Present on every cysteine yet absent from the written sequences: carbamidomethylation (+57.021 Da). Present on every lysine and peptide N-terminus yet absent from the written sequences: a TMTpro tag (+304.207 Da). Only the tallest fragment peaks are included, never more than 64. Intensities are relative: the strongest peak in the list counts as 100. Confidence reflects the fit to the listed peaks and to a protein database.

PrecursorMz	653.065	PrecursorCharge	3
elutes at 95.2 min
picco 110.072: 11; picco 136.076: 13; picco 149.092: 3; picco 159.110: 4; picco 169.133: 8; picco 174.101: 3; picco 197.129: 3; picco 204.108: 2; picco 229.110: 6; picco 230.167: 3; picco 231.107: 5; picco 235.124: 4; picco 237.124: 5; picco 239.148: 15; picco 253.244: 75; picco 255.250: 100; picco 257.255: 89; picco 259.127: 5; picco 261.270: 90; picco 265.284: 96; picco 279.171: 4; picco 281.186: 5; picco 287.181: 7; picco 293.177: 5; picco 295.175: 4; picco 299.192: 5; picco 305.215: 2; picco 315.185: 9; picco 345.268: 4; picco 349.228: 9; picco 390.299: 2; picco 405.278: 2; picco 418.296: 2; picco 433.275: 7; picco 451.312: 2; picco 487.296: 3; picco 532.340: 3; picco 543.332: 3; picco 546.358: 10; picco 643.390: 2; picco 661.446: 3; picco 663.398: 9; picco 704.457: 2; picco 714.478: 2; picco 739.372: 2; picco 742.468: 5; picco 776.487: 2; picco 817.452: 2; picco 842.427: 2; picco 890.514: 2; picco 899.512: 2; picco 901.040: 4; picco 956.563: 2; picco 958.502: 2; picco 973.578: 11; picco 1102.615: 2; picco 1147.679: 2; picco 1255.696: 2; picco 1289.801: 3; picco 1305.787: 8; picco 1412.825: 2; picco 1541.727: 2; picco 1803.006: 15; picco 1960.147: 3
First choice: QLPVLEPGDKPR (prob. 90%)
Modifications: only the fixed ones; Theoretical neutral mass: 1956.1653 Da; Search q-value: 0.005; Species: Cricetulus griseus; Observed mass: 1956.173 Da
Peaks accounted for: 973.578 = y6 | 487.296 = y6^2 | 1102.615 = y7 | 433.275 = b1 | 546.358 = b2 | 742.468 = b4 | 956.563 = y6-NH3 | 405.278 = a1 | 305.215 = tag ion

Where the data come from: The biological source of the sample is Cricetulus griseus. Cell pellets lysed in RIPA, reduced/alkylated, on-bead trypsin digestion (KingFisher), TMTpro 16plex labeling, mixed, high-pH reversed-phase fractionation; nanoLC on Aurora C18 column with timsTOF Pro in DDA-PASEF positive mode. Conditions of this sample: run type: fraction series; strain: CHO-K1 GS; material: cells; extract: tryptic peptides, high pH reversed-phase fraction; fraction: fraction 3. The proteins had been digested by trypsin. Which instrument? timsTOF Pro.